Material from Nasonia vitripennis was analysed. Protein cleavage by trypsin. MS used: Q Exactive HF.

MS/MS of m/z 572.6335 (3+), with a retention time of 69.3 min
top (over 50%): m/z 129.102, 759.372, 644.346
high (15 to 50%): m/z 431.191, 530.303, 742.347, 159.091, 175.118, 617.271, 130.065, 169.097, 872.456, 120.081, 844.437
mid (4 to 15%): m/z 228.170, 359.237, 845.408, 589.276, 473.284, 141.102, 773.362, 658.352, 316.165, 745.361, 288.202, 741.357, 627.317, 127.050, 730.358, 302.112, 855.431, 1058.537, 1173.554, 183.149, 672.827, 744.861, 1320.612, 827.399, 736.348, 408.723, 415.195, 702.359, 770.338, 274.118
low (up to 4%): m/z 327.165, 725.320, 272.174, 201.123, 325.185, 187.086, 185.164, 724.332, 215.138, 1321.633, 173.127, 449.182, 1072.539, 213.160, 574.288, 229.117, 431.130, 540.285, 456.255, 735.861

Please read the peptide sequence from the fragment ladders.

Neutral mass 1714.879 Da (precursor m/z 572.6335, 3+).

The y-ion series, read from the C-terminus, with a start of 19.018 (water plus a proton):
y1 175.118: +156.100 = R
y2 288.202: +113.084 = L/I
y3 359.237: +71.035 = A
y4 473.284: +114.047 = N
y5 530.303: +57.019 = G
y6 644.346: +114.043 = N
y7 759.372: +115.026 = D
y8 872.456: +113.084 = L/I
y9 1058.537: +186.081 = W
y10 1173.554: +115.017 = D
y11 1320.612: +147.058 = F
End of the y ladder to MH+: 395.27 = an unread stretch

b series, N-terminal residue first, counted from a proton (1.007):
b2 228.170: +227.163 = perhaps K + V (order unknown)
b 658.352: +430.182 = an unread stretch
b 844.437: +186.085 = W
b 1072.539: +228.102 = perhaps D + L/I, or E + V, or M + P, or N + N (order unknown)

Given the precursor mass, the b ion at 228.170 and the y ion at 1320.612 break bonds that are 168.11 apart: an unread stretch

Sequence with mass gaps: <gap 227.163><gap 168.11>FDWLDNGNALR. Any L could be I.

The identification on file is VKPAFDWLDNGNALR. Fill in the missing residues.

The gap of 227.163 is VK, calculated 227.163.
The gap of 168.11 is PA, calculated 168.090.
Total: 1714.879 Da calculated, 1714.879 Da from the precursor.

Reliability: very high, 98%
Peak identities: y1 175.118, y2 288.202, y3 359.237, y4 473.284, y5 530.303, y6 644.346, y7 759.372, y8 872.456, y9 1058.537, y10 1173.554, y11 1320.612, y13²⁺ 744.861, b2 228.170, b6 658.352, b7 844.437, b9 1072.539, y4-NH3 456.255, y6-NH3 627.317, y7-H2O 741.357, y7-NH3 742.347, y8-NH3 855.431, y13-H2O²⁺ 735.861, y13-NH3²⁺ 736.348, b7-NH3 827.399, PA-CO internal 141.102, PA internal 169.097, LD-CO internal 201.123, LD internal 229.117, DW-CO internal 274.118, DW internal 302.112, PAF internal 316.165, DWL internal 415.195, PAFD internal 431.191, FDW internal 449.182, PAFDW internal 617.271, PAFDWL internal 730.358, imm F 120.081, imm W 159.091, y13²⁺ isotope 745.361